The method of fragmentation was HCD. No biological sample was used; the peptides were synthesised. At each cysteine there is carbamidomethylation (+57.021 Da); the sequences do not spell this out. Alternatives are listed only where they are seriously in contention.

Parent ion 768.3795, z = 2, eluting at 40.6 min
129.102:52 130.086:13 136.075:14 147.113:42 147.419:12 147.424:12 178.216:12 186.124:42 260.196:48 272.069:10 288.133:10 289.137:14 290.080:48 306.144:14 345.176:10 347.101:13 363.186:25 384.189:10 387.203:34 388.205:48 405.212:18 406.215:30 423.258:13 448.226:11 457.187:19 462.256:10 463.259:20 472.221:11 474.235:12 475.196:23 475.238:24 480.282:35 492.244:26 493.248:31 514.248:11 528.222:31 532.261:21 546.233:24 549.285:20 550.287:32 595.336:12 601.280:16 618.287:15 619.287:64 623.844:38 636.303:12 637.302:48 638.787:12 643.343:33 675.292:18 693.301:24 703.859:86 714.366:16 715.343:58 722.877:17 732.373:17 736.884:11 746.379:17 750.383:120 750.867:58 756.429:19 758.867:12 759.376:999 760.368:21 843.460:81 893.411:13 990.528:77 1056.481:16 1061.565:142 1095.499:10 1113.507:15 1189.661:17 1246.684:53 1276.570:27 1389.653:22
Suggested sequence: ECGKAFSLYGYLK
ID confidence: 0.99
Other contenders: -
Chemical formula: C71H106N16O20S
Calculated mass: 1534.7490 Da
Backbone bonds with an ion: 12 of 12
Observed mass: 1534.744 Da
Interpreted peaks: 129.102 (y1-H2O) | 130.086 (y1-NH3) | 136.075 (imm(Y)) | 147.113 (y1) | 186.124 (GK internal) | 260.196 (y2) | 272.069 (b2-H2O) | 288.133 (AFS-H2O internal) | 290.080 (b2) | 306.144 (AFS internal) | 347.101 (b3) | 423.258 (y3) | 457.187 (b4-H2O) | 463.259 (y4-NH3) | 475.196 (b4) | 480.282 (y4) | 528.222 (b5-H2O) | 546.233 (b5) | 595.336 (y10++) | 623.844 (y11++) | 638.787 (b11++) | 643.343 (y5) | 675.292 (b6-H2O) | 693.301 (b6) | 703.859 (y12++) | 756.429 (y6) | 759.376 (prec-H2O++) | 843.460 (y7) | 893.411 (b8) | 990.528 (y8) | 1056.481 (b9) | 1061.565 (y9) | 1095.499 (b10-H2O) | 1113.507 (b10) | 1189.661 (y10) | 1246.684 (y11) | 1276.570 (b11) | 1389.653 (b12)